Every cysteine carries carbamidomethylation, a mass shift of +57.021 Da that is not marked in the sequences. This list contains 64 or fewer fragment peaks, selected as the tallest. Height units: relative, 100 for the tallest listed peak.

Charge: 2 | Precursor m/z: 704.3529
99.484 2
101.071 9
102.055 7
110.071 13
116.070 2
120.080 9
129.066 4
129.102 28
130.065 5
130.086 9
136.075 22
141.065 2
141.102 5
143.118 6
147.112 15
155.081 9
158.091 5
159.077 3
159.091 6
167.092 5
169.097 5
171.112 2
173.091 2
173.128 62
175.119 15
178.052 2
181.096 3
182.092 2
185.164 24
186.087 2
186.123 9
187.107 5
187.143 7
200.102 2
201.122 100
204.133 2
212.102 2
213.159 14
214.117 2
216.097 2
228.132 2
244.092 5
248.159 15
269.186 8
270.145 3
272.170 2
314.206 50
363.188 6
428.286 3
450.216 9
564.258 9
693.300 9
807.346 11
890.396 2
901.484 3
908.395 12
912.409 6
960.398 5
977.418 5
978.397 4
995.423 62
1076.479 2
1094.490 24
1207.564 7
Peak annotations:
- 147.112: y1
- 248.159: y2
- 363.188: y3
- 450.216: y4
- 564.258: y5
- 693.300: y6
- 807.346: y7
- 908.395: y8
- 995.423: y9
- 1094.490: y10
- 1207.564: y11
- 201.122: b2
- 314.206: b3
- 129.102: y1-H2O
- 130.086: y1-NH3
- 977.418: y9-H2O
- 978.397: y9-NH3
- 1076.479: y10-H2O
- 173.128: a2
- 169.097: int VS-H2O
- 185.164: int LV-CO
- 187.107: int VS
- 213.159: int LV
- 216.097: int TN
- 244.092: int NE
- 102.055: imm. E
Possible sequences:
- SLLVSTNENSDTK: confident, 99%
Mods: none
Calculated monoisotopic mass: 1406.6889 Da
Mass error: +1.7 ppm
Share of listed intensity explained: 72%
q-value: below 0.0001
Source protein: Uncharacterized protein (PTTT1_LOCUS21533, A0A8J9SVF7)
Location: 88-100
Order not fixed by the main ion series: S1-L2

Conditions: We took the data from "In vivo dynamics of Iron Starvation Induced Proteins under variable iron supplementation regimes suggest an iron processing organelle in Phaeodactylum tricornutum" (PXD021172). This one is from Phaeodactylum tricornutum. Conditions of this sample: material: cells. Enzyme used for proteolysis: trypsin. The mass spectrometer used for acquisition was Q Exactive Plus.